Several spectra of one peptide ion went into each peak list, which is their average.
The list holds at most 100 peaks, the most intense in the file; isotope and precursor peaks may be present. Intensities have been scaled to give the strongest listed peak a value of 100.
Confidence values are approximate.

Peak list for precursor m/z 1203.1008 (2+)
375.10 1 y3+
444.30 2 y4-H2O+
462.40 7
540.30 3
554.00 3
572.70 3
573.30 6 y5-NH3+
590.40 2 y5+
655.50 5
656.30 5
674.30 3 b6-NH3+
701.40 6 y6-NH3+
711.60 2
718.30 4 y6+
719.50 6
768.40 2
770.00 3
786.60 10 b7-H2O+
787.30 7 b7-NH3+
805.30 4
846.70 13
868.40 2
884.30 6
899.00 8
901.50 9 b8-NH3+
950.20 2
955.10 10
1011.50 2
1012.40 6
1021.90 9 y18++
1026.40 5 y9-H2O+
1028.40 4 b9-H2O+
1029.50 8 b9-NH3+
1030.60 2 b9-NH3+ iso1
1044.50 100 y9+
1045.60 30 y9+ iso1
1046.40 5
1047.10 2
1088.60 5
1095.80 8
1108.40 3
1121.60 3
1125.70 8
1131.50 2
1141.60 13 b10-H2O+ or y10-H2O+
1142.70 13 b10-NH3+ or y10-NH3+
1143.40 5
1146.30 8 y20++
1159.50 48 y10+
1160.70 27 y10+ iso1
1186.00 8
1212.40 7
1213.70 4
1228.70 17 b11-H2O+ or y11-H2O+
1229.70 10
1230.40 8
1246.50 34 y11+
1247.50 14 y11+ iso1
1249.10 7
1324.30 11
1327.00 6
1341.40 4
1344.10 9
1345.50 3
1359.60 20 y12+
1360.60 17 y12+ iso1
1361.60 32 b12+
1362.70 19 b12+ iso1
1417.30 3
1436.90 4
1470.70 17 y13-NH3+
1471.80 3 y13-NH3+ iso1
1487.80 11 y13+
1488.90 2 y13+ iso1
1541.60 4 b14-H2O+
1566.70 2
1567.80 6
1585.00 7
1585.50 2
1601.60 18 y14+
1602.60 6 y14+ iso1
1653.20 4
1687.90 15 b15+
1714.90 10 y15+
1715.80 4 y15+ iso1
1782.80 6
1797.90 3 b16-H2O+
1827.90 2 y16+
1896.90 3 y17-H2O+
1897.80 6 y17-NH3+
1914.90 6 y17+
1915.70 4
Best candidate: NTFQSLLNQLSDPTQQQSIDK
Reliability: very high
Mods: none
Elemental formula: C102H165N29O38
Matched intensity: 70%
Bonds covered: 14 of 20
Protein match: General negative regulator of transcription subunit 1 (not1, P87112)
Residues: 182-202
Residues whose order the peaks leave open: T2-F3, P13-Q15, Q17-S18, I19-K21

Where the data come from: The origin of the sample is Schizosaccharomyces pombe. MS2 fragmentation method: CID. Fragment m/z values are accurate only to about 0.5.